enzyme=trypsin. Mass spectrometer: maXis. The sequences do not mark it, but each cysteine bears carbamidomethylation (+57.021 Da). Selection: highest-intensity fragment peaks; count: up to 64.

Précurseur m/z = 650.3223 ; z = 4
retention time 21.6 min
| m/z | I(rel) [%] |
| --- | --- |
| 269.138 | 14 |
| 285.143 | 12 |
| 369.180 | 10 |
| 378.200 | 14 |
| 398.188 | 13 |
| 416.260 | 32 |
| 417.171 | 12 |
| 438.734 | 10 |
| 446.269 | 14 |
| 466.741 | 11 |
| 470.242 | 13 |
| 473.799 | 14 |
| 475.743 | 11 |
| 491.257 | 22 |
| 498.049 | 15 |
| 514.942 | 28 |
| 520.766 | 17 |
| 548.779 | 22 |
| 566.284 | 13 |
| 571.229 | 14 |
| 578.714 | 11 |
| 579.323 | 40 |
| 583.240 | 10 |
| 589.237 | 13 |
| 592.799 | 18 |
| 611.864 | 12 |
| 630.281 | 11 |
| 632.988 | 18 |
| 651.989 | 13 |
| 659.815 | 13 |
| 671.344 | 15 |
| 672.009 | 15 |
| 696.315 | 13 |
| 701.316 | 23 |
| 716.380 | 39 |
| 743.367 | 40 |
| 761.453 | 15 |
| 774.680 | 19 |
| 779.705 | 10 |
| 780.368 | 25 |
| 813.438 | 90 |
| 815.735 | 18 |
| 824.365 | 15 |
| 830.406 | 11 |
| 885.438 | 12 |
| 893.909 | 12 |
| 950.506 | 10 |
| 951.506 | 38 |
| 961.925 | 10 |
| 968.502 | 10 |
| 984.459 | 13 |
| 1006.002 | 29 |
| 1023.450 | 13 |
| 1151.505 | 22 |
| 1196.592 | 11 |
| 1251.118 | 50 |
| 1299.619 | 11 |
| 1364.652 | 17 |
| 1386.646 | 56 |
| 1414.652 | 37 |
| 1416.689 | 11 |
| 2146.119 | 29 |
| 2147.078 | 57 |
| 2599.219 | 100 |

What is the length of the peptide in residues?
23 residues.

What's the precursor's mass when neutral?
Applying (m/z − 1.00728) × 4 yields 2597.260 Da.

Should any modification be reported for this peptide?
The answer is no.

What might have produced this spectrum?
VYMGHGGKPWVSDFSHPHYLAGR
Conf.: good

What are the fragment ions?
y4 416.26 | y8 2+ 475.74 | y5 579.32 | y10 2+ 592.80 | y16 3+ 632.99 | y17 3+ 651.99 | y6 716.38 | y13 2+ 743.37 | y7 813.44 | b8 830.41 | y8 950.51 | y17-H2O 2+ 968.50 | y18 2+ 1006.00 | b12 1299.62 | y12 1386.65 | b13 1414.65

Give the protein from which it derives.
Cytosolic non-specific dipeptidase (CNDP2, Q96KP4), residues 376 to 398.